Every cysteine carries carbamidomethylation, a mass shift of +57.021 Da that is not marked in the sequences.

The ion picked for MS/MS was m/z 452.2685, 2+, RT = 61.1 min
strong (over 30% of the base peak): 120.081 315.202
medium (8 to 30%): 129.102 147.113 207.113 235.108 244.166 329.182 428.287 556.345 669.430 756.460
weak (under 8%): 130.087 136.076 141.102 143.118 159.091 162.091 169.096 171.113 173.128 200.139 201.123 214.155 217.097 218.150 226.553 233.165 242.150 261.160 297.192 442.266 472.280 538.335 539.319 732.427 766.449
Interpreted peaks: 120.081 (imm(F)), 129.102 (y(1)-H2O+), 130.087 (y(1)-NH3+), 141.102 (internal PA-CO), 147.113 (y(1)+), 169.096 (internal PA), 200.139 (y(2)-H2O+), 201.123 (y(2)-NH3+), 207.113 (a(2)+), 214.155 (internal IQ-CO), 217.097 (b(2)-H2O+), 218.150 (y(2)+), 235.108 (b(2)+), 242.150 (internal IQ), 297.192 (y(3)-H2O+), 315.202 (y(3)+), 329.182 (internal SIQ), 428.287 (y(4)+), 442.266 (internal SIQL), 539.319 (y(5)-NH3+), 556.345 (y(5)+), 669.430 (y(6)+), 756.460 (y(7)+)
Peptide call: FSIQLPAK - 99%
PTMs: none
Monoisotopic mass: 902.5226 Da
Error: -0.1 ppm
Backbone bonds with an ion: 7 of 7
Organism: Fervidobacterium pennivorans
Measured neutral mass: 902.522 Da
Order not fixed by the main ion series: none

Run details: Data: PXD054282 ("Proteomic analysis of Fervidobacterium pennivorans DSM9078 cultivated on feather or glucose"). Organism: Fervidobacterium pennivorans DSM 9078. The study asks which enzymes the thermophilic anaerobe Fervidobacterium pennivorans DSM 9078 uses to degrade chicken feather keratin. Cells were grown with feather or glucose as the sole carbon source, and both the cellular proteome and the exoproteome were analysed by label-free shotgun proteomics. Conditions of this sample: strain: DSM 9078; genome: CP003260. Proteolysis: trypsin. Instrument = Orbitrap Exploris 480.